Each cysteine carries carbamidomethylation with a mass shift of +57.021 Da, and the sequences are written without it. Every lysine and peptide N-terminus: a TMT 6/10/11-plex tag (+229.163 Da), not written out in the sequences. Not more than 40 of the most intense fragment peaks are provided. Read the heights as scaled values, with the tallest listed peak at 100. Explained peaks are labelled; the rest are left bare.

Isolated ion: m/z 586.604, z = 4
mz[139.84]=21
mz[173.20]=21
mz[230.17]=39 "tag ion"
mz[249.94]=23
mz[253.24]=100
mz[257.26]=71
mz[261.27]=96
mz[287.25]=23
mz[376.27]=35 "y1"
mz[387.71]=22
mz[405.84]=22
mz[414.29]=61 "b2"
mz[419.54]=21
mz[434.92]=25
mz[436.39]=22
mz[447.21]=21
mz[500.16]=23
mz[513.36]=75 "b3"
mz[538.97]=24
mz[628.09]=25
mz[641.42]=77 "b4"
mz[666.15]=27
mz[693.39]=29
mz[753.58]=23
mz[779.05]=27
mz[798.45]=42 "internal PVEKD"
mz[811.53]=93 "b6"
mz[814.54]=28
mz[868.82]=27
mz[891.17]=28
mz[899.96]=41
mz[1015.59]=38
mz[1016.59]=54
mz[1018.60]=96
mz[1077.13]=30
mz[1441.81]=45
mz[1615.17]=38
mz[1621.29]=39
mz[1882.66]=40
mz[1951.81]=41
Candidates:
  LAVQLGMLDPVEKDK (prob. 90%)
Mods: only the fixed ones | Molecular formula: C97[13C]12H186N21[15N]3O29S | Calculated monoisotopic mass: 2342.3852 Da | Share of listed intensity explained: 26% | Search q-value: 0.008 | Measured neutral mass: 2342.387 Da | Order not shown by the fragments: L1-A2, L5-G6, M7-D14

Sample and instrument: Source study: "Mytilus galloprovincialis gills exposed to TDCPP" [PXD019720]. organism=Mytilus galloprovincialis. Recorded for this sample: run type: fraction series; material: gills; mixed conditions: control, solvent control (acetone) and TDCPP 10 µg/L at 7 and 28 days; extract: high pH reversed-phase peptide fraction; fraction: fraction 6. The digesting enzyme was trypsin. The data come from LTQ Orbitrap Elite.